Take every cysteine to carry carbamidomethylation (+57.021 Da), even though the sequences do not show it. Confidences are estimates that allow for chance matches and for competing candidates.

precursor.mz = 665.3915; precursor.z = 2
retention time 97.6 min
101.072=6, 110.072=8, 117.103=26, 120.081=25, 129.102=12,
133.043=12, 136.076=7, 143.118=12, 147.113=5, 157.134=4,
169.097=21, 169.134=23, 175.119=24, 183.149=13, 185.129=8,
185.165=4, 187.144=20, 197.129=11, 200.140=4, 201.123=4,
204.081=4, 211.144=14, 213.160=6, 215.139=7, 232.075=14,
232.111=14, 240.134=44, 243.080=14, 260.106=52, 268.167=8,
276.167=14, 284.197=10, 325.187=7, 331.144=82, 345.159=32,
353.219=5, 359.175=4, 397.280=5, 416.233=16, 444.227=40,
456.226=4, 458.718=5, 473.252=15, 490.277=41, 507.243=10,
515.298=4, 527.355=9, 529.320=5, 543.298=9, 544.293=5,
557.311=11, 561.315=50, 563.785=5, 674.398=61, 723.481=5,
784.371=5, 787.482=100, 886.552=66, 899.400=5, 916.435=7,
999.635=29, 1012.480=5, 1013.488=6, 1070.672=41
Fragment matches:
y1: 175.12
y4: 490.28
y5: 561.32
y6: 674.40
y7: 787.48
y8: 886.55
y9: 999.64
y10: 1070.67
b2: 260.11
b3: 331.14
b4: 444.23
b5: 543.30
y4-NH3: 473.25
y5-NH3: 544.29
a2: 232.11
a4: 416.23
a5: 515.30
internal AL-CO: 157.13
internal AP: 169.10
internal AL: 185.13
internal LV-CO: 185.17
internal CA-CO: 204.08
internal LV: 213.16
internal CA: 232.08
internal APA: 240.13
internal ALV: 284.20
internal CAL: 345.16
internal LAPA: 353.22
internal ALVL: 397.28
imm F: 120.08
imm C(cam): 133.04
Putative peptide: VCALVLLAPAFR
Reliability: 0.99
Elemental formula: C62H104N16O14S; Calculated monoisotopic mass: 1328.7639 Da; Mass error: +3.4 ppm; Intensity explained: 74%; Bond coverage: 8 of 11; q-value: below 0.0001; Species: Myxococcus xanthus; Measured neutral mass: 1328.768 Da; Residues the ladder does not order: V1-C2, P9-F11

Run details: The sample was obtained from Myxococcus xanthus DK 1622. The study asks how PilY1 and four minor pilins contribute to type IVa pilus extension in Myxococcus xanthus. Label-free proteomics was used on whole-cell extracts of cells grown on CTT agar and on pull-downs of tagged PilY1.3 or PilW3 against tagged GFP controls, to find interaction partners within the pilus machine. Sample conditions: strain: DK1622 derivative. Cleaved with trypsin. Acquisition instrument: Q Exactive.